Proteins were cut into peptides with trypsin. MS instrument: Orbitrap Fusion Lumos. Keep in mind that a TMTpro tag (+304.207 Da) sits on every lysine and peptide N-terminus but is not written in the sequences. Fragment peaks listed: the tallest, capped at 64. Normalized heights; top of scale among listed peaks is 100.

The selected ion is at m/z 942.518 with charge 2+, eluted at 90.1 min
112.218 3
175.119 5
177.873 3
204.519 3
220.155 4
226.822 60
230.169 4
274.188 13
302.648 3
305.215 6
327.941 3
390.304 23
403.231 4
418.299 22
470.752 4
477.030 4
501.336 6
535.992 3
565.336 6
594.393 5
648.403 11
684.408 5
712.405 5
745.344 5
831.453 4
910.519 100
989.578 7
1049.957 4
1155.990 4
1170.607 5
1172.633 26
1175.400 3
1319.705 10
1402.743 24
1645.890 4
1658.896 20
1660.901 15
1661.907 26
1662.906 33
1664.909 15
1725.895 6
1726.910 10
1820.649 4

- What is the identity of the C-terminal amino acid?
  Arginine, written R.

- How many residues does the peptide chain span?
  Residues: 13.

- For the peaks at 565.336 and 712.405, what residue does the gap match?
  With a residue mass of 147.068, phenylalanine (F) matches the gap of 147.069.

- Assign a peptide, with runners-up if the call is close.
  #1 IM[Oxidation]FPMIISVEEVR: secure, 99%

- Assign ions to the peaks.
  175.119 -> y1, 274.188 -> y2, 305.215 -> tag ion, 390.304 -> a1, 403.231 -> y3, 418.299 -> b1, 501.336 -> b2-CH4SO, 565.336 -> b2, 648.403 -> b3-CH4SO, 684.408 -> a3, 712.405 -> b3, 831.453 -> y7, 910.519 -> precursor-CH4SO++, 989.578 -> b6-CH4SO, 1172.633 -> y10, 1319.705 -> y11, 1402.743 -> y12-CH4SO

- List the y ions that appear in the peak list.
  y1, y2, y3, y7, y10 and y11.

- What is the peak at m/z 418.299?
  That's b1 at m/z 418.299, in other words the first residue (I), charge 1+.

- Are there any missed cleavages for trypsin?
  No.

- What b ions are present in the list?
  b1, b2 and b3.